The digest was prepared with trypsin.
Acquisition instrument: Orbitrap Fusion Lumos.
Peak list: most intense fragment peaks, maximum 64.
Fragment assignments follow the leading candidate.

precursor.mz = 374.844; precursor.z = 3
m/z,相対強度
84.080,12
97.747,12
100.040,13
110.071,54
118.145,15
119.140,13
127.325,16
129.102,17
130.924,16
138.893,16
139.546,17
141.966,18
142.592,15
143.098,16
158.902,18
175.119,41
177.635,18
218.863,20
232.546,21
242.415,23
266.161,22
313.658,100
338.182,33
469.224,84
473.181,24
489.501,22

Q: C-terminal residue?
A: That is arginine (R).

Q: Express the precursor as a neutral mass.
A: It is 1121.510 Da, since (m/z − 1.00728) × 3 gives that value.

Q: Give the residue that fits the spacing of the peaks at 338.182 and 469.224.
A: Difference 131.042, in line with methionine (M) (residue mass 131.040).

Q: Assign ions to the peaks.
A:
84.080: Imm-K-NH3
110.071: Imm-H
175.119: y(1)
266.161: b(2)
338.182: y(2)
469.224: y(3)

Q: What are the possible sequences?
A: HKEC(+57.02)VMYR
Estimated confidence: high, 98%